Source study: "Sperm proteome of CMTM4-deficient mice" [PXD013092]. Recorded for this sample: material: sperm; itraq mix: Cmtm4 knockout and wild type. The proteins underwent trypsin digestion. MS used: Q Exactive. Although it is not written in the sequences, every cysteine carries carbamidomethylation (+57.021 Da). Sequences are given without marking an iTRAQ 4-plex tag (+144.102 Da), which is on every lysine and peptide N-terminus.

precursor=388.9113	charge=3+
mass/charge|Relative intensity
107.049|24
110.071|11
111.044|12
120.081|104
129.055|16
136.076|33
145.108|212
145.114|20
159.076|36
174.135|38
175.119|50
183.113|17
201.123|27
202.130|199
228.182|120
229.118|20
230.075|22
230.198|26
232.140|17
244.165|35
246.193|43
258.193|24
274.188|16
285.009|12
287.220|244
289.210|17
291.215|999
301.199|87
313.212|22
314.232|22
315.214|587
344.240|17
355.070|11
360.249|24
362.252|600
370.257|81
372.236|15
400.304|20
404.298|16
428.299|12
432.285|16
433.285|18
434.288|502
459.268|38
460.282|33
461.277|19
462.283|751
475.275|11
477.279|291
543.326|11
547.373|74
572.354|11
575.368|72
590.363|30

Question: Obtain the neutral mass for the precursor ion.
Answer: Subtract 1.00728 from the m/z and multiply the result by 3: 1163.712 Da.

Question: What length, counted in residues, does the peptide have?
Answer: Residue count: 8.

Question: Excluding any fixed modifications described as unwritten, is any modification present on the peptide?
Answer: Nope.

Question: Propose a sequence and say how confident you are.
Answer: GLFIIDAK (prob. 0.99)

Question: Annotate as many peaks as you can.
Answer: y1 291.22 | b3 462.28 | y2 362.25 | b2 315.21 | a3 434.29 | y3 477.28 | a2 287.22 | tag ion 145.11 | b1 202.13 | Imm-F 120.08 | a4 547.37 | b4 575.37 | a1 174.14 | y3-H2O 459.27 | y4 590.36 | internal ID-CO 201.12 | internal ID 229.12 | y2-H2O 344.24 | y1-NH3 274.19 | y4-H2O 572.35

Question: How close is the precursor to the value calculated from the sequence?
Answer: Error in ppm: -3.2 (calculated m/z 388.9125).

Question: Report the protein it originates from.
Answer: Peroxiredoxin-2 (Prdx2, Q61171), residues 128 to 135.

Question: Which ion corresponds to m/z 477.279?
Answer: Identity of m/z 477.279: y3 - the last 3 residues (DAK), charge 1+.

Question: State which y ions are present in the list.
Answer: y1, y2, y3 and y4.